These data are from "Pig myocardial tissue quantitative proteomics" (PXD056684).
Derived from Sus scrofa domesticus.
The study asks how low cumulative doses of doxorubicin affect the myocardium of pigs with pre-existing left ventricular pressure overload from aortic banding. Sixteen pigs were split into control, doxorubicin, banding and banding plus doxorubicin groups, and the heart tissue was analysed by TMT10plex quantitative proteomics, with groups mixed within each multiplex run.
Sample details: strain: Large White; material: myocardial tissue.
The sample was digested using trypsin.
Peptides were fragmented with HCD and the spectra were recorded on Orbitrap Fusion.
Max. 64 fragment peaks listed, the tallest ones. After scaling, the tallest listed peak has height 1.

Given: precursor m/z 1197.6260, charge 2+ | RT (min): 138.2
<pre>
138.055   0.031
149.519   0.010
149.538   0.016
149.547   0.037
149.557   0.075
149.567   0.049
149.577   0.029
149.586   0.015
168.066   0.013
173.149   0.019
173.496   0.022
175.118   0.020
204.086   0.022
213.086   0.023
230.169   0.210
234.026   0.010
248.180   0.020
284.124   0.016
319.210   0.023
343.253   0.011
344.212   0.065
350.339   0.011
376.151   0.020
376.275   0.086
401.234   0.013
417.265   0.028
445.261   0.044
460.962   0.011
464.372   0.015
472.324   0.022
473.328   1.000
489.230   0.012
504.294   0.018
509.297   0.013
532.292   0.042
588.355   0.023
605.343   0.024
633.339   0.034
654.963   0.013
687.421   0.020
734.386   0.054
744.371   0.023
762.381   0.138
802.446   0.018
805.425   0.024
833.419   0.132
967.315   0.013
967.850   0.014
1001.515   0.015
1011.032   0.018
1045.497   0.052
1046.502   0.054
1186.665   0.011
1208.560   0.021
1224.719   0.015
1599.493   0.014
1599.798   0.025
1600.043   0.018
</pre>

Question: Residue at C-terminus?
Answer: Lysine, written K.

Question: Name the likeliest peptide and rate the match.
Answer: {"[TMT6plex]-NTSTEAPDYLATVDVDPK[TMT6plex]": "near certain, 99%"}

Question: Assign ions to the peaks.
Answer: 213.09 = PD internal | 230.17 = intact tag | 284.12 = APD internal | 344.21 = b1 | 376.15 = PDY internal | 376.28 = y1 | 417.27 = a2 | 445.26 = b2 | 473.33 = y2 | 489.23 = PDYL internal | 504.29 = a3 | 532.29 = b3 | 588.36 = y3 | 605.34 = a4 | 633.34 = b4 | 687.42 = y4 | 734.39 = a5 | 744.37 = b5-H2O | 762.38 = b5 | 802.45 = y5 | 805.43 = a6 | 833.42 = b6 | 1045.50 = b8 | 1046.50 = b8 iso1 | 1208.56 = b9

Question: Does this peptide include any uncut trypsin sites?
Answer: No.

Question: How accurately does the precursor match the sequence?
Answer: Since the calculated m/z is 1197.6257, the error works out to +0.3 ppm.

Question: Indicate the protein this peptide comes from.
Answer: Methanethiol oxidase (A0A4X1W0Z5), residues 69 to 86; the same sequence is also encoded elsewhere (other genes: 11).